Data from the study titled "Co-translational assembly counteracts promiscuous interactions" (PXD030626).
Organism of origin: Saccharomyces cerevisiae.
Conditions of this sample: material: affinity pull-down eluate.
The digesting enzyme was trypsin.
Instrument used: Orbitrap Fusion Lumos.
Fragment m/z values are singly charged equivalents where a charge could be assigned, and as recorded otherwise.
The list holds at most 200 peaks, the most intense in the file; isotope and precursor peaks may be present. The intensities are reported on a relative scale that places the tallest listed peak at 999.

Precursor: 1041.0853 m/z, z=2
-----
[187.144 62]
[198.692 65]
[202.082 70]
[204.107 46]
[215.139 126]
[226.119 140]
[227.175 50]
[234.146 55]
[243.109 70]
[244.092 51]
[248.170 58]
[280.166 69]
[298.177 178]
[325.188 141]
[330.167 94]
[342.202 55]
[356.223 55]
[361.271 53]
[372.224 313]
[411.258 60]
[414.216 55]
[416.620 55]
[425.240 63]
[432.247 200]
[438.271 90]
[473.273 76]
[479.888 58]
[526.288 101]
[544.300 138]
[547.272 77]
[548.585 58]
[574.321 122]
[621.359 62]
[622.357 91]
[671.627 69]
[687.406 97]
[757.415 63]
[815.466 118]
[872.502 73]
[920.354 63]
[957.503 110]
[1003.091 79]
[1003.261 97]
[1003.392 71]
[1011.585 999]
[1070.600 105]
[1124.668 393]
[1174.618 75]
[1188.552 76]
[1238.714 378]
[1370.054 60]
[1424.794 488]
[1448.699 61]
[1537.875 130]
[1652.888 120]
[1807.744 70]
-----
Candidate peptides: {"LTTLDLWNLPVQITTPQK": "99%"}
Modifications: none | Elemental formula: C96H157N23O28 | Error: -0.4 ppm | Intensity explained: 67% | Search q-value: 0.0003 | Source protein: Putative lipase ROG1 (ROG1, P53118) | Residues the ladder does not order: L1-T2, T3-D5, P10-V11, P16-K18
Assignments: a2 187.144, b2 215.139, internal-PQ 226.119, b3-H2O 298.177, internal-NLP 325.188, internal-TLD 330.167, internal-LDL 342.202, y3 372.224, b4-H2O 411.258, internal-LWN 414.216, internal-LPVQ 438.271, y4 473.273, b5-H2O 526.288, b5 544.300, y5 574.321, y6 687.406, y7 815.466, b8 957.503, y9 1011.585, b9 1070.600, y10 1124.668, y11 1238.714, y12 1424.794, y13 1537.875